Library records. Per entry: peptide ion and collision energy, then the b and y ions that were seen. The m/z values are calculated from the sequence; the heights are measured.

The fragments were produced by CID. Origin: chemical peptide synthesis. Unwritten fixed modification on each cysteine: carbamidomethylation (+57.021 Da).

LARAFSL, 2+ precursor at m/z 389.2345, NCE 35
mass_to_charge=646.367 | RelativeIntensity=100 | assignment=b6
mass_to_charge=559.335 | RelativeIntensity=68 | assignment=b5
mass_to_charge=219.134 | RelativeIntensity=47 | assignment=y2
mass_to_charge=366.202 | RelativeIntensity=44 | assignment=y3
mass_to_charge=132.102 | RelativeIntensity=29 | assignment=y1
mass_to_charge=593.341 | RelativeIntensity=26 | assignment=y5
mass_to_charge=323.687 | RelativeIntensity=19 | assignment=b6(2+)
mass_to_charge=664.378 | RelativeIntensity=15 | assignment=y6
mass_to_charge=341.230 | RelativeIntensity=9 | assignment=b3
mass_to_charge=185.128 | RelativeIntensity=8 | assignment=b2
mass_to_charge=412.267 | RelativeIntensity=7 | assignment=b4
mass_to_charge=437.239 | RelativeIntensity=3 | assignment=y4
mass_to_charge=332.692 | RelativeIntensity=2 | assignment=y6(2+)

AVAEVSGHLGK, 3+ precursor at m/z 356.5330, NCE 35
mass_to_charge=449.243 | RelativeIntensity=100 | assignment=y9(2+)
mass_to_charge=171.113 | RelativeIntensity=10 | assignment=b2
mass_to_charge=413.725 | RelativeIntensity=3 | assignment=y8(2+)
mass_to_charge=299.669 | RelativeIntensity=2 | assignment=y6(2+)
mass_to_charge=349.203 | RelativeIntensity=2 | assignment=y7(2+)
mass_to_charge=498.777 | RelativeIntensity=2 | assignment=y10(2+)
mass_to_charge=598.331 | RelativeIntensity=1 | assignment=y6
mass_to_charge=697.399 | RelativeIntensity=1 | assignment=y7

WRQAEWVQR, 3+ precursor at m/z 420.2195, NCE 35
mass_to_charge=588.325 | RelativeIntensity=100 | assignment=y4
mass_to_charge=336.167 | RelativeIntensity=97 | assignment=b5(2+)
mass_to_charge=402.246 | RelativeIntensity=89 | assignment=y3
mass_to_charge=303.178 | RelativeIntensity=77 | assignment=y2
mass_to_charge=294.666 | RelativeIntensity=61 | assignment=y4(2+)
mass_to_charge=671.326 | RelativeIntensity=49 | assignment=b5
mass_to_charge=478.741 | RelativeIntensity=35 | assignment=b7(2+)
mass_to_charge=429.206 | RelativeIntensity=20 | assignment=b6(2+)
mass_to_charge=542.283 | RelativeIntensity=15 | assignment=b4
mass_to_charge=201.627 | RelativeIntensity=13 | assignment=y3(2+)
mass_to_charge=536.786 | RelativeIntensity=13 | assignment=y8(2+)
mass_to_charge=271.645 | RelativeIntensity=11 | assignment=b4(2+)
mass_to_charge=857.405 | RelativeIntensity=10 | assignment=b6
mass_to_charge=471.246 | RelativeIntensity=9 | assignment=b3
mass_to_charge=175.119 | RelativeIntensity=7 | assignment=y1
mass_to_charge=343.188 | RelativeIntensity=5 | assignment=b2
mass_to_charge=717.368 | RelativeIntensity=5 | assignment=y5
mass_to_charge=359.188 | RelativeIntensity=2 | assignment=y5(2+)
mass_to_charge=394.706 | RelativeIntensity=2 | assignment=y6(2+)
mass_to_charge=236.127 | RelativeIntensity=1 | assignment=b3(2+)
mass_to_charge=458.735 | RelativeIntensity=1 | assignment=y7(2+)

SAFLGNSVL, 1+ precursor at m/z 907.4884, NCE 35
mass_to_charge=776.394 | RelativeIntensity=100 | assignment=b8
mass_to_charge=749.419 | RelativeIntensity=43 | assignment=y7
mass_to_charge=602.351 | RelativeIntensity=38 | assignment=y6
mass_to_charge=677.325 | RelativeIntensity=36 | assignment=b7
mass_to_charge=590.293 | RelativeIntensity=17 | assignment=b6
mass_to_charge=489.267 | RelativeIntensity=12 | assignment=y5
mass_to_charge=432.245 | RelativeIntensity=7 | assignment=y4
mass_to_charge=419.229 | RelativeIntensity=5 | assignment=b4
mass_to_charge=476.250 | RelativeIntensity=5 | assignment=b5
mass_to_charge=306.145 | RelativeIntensity=2 | assignment=b3

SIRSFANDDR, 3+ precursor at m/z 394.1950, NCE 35
mass_to_charge=388.706 | RelativeIntensity=100 | assignment=b7(2+)
mass_to_charge=519.216 | RelativeIntensity=76 | assignment=y4
mass_to_charge=331.685 | RelativeIntensity=72 | assignment=b6(2+)
mass_to_charge=490.731 | RelativeIntensity=60 | assignment=y8(2+)
mass_to_charge=405.173 | RelativeIntensity=32 | assignment=y3
mass_to_charge=296.166 | RelativeIntensity=29 | assignment=b5(2+)
mass_to_charge=591.325 | RelativeIntensity=22 | assignment=b5
mass_to_charge=260.112 | RelativeIntensity=21 | assignment=y4(2+)
mass_to_charge=290.146 | RelativeIntensity=19 | assignment=y2
mass_to_charge=662.362 | RelativeIntensity=18 | assignment=b6
mass_to_charge=201.123 | RelativeIntensity=15 | assignment=b2
mass_to_charge=590.253 | RelativeIntensity=13 | assignment=y5
mass_to_charge=446.220 | RelativeIntensity=12 | assignment=b8(2+)
mass_to_charge=357.224 | RelativeIntensity=7 | assignment=b3
mass_to_charge=547.273 | RelativeIntensity=6 | assignment=y9(2+)
mass_to_charge=175.119 | RelativeIntensity=4 | assignment=y1
mass_to_charge=503.733 | RelativeIntensity=4 | assignment=b9(2+)
mass_to_charge=369.164 | RelativeIntensity=2 | assignment=y6(2+)
mass_to_charge=444.257 | RelativeIntensity=2 | assignment=b4